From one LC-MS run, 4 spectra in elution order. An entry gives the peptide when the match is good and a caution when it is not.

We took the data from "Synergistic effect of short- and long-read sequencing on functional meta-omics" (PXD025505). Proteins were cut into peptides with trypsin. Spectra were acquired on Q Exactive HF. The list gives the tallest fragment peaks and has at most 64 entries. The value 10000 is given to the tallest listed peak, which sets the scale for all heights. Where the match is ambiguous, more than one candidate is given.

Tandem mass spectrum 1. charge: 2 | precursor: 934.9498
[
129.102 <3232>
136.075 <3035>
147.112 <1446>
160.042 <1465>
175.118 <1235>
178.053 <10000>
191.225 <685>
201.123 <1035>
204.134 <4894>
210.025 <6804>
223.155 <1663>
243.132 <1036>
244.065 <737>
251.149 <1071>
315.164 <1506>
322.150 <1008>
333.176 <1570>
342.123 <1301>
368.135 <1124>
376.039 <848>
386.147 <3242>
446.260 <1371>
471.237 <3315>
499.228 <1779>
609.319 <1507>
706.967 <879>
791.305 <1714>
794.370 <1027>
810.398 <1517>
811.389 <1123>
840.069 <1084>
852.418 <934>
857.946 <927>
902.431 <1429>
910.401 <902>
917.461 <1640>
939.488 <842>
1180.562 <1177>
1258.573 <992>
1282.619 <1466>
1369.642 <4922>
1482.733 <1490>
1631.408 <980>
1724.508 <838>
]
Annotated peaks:
147.112  y1
204.134  y2
333.176  y3
446.260  y4
609.319  y5
1180.562  y12
386.147  b3
499.228  b4
1258.573  b13
129.102  y1-18
315.164  y3-18
322.150  b3-64
368.135  b3-18
471.237  a4
136.075  immonium Y
Call: M[Oxidation]THISTGGGASLEYLEGK selected as M+2
Confidence in the match: very likely, 90%
Explained intensity: 38%; Backbone bonds with an ion: 8 of 17

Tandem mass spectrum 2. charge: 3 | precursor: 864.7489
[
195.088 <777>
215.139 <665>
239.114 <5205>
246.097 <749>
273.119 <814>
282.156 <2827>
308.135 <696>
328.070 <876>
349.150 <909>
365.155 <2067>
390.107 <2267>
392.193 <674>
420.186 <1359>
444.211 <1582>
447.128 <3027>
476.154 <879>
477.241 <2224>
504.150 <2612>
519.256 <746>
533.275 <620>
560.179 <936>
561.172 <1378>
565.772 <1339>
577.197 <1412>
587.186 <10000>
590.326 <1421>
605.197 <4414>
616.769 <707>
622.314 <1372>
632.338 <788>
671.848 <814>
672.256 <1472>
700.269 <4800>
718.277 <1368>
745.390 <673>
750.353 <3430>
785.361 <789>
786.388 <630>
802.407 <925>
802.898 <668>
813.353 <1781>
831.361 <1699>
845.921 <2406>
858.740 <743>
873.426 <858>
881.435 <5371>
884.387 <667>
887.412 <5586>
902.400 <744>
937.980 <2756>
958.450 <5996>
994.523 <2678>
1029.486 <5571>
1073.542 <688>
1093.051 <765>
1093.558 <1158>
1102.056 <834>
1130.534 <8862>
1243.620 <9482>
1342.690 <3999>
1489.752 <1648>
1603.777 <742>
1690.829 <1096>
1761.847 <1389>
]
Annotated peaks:
477.241  y4
590.326  y5
750.353  y6
887.412  y7
444.211  y7^2
958.450  y8
1029.486  y9
1130.534  y10
565.772  y10^2
1243.620  y11
622.314  y11^2
1342.690  y12
671.848  y12^2
1489.752  y13
802.407  y14^2
1690.829  y15
845.921  y15^2
1761.847  y16
881.435  y16^2
937.980  y17^2
994.523  y18^2
1102.056  y21^2
239.114  b2
390.107  b3
447.128  b4
504.150  b5
605.197  b6
718.277  b7
831.361  b8
902.400  b9
1093.051  y21-18^2
1093.558  y21-17^2
587.186  b6-18
700.269  b7-18
813.353  b8-18
884.387  b9-18
616.769  b12-18^2
476.154  a5
858.740  precursor-18^3
215.139  internal-TL
273.119  internal-ASN
349.150  internal-SNF
420.186  internal-ASNF
Call: HTC[Trioxidation]GGTLIASNFVLTAAHC[Carbamidomethyl]ISNTR
Confidence in the match: very likely, 90%
Mass error: +1.1 ppm; Explained intensity: 85%; Backbone bonds with an ion: 19 of 23

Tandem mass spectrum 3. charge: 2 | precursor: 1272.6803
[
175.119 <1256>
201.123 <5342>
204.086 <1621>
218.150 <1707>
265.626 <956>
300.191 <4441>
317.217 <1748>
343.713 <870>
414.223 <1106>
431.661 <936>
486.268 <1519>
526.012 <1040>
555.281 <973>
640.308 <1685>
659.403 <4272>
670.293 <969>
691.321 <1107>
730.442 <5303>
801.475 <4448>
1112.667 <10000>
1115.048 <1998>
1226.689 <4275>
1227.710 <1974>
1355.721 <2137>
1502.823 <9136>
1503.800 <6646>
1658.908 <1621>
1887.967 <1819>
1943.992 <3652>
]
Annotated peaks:
218.150  y2
317.217  y3
659.403  y7
730.442  y8
801.475  y9
1112.667  y12
1226.689  y13
1502.823  y15
1658.908  y17
1943.992  y20
201.123  b2
300.191  b3
486.268  b4
640.308  b6-17
Call: TVVWNGPMGVFENPTLAAGTLAVAK selected as M+1
Confidence in the match: likely, 80%
Alternative assignments: TVVWN[Deamidated]GPMGVFENPTLAAGTLAVAK, long shot, 20%
A deamidated peptide is hard to tell from a heavier isotope of the unmodified one.

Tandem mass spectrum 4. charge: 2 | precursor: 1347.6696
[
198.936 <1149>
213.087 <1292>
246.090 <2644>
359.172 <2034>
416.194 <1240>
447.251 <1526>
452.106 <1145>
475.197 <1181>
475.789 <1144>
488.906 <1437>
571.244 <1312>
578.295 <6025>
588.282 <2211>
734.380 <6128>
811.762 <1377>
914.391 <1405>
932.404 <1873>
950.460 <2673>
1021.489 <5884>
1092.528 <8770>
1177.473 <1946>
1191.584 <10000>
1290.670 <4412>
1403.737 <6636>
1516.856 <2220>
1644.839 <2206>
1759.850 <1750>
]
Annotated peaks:
447.251  y4
578.295  y5
734.380  y7
950.460  y9
1021.489  y10
1092.528  y11
1191.584  y12
1290.670  y13
1403.737  y14
1516.856  y15
246.090  b2
359.172  b3
588.282  b6
1177.473  b12
571.244  b6-17
Call: NMITGAAQM[Oxidation]DGAILVVAATDGVMAQTK selected as M+1
Confidence in the match: near certain, 98%
Explained intensity: 79%; Backbone bonds with an ion: 13 of 26